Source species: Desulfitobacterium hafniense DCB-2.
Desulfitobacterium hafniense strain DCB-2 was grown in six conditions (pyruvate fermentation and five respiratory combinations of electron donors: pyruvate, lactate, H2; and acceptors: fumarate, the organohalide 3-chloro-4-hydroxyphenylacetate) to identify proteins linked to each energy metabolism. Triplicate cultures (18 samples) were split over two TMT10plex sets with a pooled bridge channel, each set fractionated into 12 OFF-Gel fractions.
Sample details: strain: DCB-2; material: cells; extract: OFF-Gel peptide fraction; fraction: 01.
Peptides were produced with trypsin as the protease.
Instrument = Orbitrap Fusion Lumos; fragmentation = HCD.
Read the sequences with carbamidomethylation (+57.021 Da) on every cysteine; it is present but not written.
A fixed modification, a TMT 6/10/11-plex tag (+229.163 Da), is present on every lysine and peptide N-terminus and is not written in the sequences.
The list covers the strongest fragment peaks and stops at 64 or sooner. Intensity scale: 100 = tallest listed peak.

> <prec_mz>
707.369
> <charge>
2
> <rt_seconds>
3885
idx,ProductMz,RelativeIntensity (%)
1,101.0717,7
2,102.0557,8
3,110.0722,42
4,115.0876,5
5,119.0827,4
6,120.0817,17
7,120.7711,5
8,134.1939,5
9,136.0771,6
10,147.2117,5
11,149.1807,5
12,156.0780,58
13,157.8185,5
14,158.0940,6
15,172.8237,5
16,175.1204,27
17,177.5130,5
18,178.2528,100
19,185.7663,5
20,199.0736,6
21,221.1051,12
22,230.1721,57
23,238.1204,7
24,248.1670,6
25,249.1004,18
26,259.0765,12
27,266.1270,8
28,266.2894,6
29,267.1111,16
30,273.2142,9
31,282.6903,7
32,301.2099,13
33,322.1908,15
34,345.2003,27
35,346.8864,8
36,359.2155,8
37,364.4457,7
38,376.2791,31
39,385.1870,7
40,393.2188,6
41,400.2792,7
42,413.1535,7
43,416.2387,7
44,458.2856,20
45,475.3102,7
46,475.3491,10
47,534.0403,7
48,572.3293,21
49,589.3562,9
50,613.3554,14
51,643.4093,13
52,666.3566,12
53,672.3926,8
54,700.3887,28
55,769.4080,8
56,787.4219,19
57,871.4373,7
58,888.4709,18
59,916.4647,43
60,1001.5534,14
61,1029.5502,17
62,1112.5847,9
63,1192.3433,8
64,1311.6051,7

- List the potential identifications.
  DLNQSELTQH
Estimated probability: 0.99

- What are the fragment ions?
  156.0780 y1, 385.1870 y3, 345.2003 b1, 458.2856 b2, 572.3293 b3, 700.3887 b4, 787.4219 b5, 916.4647 b6, 1029.5502 b7, 266.1270 y2-H2O, 267.1111 y2-NH3, 769.4080 b5-H2O, 1112.5847 b8-H2O, 672.3926 a4, 888.4709 a6, 1001.5534 a7, 101.0717 immonium Q, 102.0557 immonium E, 110.0722 immonium H, 230.1721 intact tag